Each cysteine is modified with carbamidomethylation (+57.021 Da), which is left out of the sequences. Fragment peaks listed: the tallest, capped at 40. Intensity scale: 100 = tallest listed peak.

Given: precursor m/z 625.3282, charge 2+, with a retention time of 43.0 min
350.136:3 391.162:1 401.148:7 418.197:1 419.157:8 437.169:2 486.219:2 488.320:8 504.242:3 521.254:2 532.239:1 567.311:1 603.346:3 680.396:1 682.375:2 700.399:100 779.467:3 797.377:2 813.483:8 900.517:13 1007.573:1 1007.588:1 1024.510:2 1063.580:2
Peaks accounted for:
| m/z | ion |
|---|---|
| 488.320 | y4 |
| 603.346 | y5 |
| 700.399 | y6 |
| 813.483 | y7 |
| 900.517 | y8 |
| 1063.580 | y9 |
| 350.136 | b3 |
| 437.169 | b4 |
| 419.157 | b4-H2O |
| 532.239 | b5-H2O |
Candidate sequences:
1. EGYSIPDSILR	near certain
Modifications: none | Theoretical neutral mass: 1248.6350 Da | Error: +5.5 ppm | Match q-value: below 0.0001 | Protein: glycine dehydrogenase (aminomethyl-transferring) (gcvP, A0A3M7TGG4) | Protein positions: 453-463 | Observed mass: 1248.642 Da | Order not fixed by the main ion series: E1-G2, S8-R11

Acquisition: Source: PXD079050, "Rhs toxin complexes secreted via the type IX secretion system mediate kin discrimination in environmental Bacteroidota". Source organism: Chryseobacterium nematophagum. Conditions of this sample: material: culture supernatant (secreted proteins); time: overnight culture; extract: TCA precipitation. Enzyme used for proteolysis: trypsin. Spectra were acquired on timsTOF HT.